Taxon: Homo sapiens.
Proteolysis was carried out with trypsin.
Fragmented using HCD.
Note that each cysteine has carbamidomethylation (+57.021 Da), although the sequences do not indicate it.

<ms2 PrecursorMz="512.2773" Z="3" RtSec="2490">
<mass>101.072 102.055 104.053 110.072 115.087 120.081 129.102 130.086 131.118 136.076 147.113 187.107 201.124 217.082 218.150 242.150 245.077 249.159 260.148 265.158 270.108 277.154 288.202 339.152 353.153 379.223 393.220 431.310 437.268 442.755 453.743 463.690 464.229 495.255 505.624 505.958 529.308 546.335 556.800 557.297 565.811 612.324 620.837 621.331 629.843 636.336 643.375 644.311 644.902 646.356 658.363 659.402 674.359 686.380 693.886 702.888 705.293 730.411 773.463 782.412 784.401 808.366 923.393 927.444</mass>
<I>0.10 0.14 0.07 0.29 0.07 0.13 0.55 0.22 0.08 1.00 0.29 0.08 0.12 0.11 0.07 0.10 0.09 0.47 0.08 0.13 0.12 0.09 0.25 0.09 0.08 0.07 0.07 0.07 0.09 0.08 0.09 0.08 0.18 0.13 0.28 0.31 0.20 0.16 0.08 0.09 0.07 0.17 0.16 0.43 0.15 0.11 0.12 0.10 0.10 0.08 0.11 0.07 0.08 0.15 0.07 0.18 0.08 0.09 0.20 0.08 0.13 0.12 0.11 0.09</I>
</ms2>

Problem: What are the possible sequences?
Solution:
* YLQEEVNIN[Deamidated]RKK, 0.85
* YLQEEVNINR[Deamidated]KK, 0.10
Positional isomers that this scan does not fully resolve.

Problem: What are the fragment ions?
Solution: imm(Q) (101.072) | imm(E) (102.055) | y1-H2O+ (129.102) | y1-NH3+ (130.086) | imm(Y) (136.076) | y1+ (147.113) | int LQ (242.150) | a2+ (249.159) | y4-NH3++ (265.158) | b2+ (277.154) | y3+ (431.310) | y4-NH3+ (529.308) | y4+ (546.335) | y9-NH3++ (557.297) | y9++ (565.811) | y10-H2O++ (620.837) | y10-NH3++ (621.331) | y10++ (629.843) | y11++ (686.380) | y6+ (773.463)

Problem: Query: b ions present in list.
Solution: b2.

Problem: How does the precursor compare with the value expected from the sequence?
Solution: Since the calculated m/z is 512.2790, the error works out to -3.3 ppm.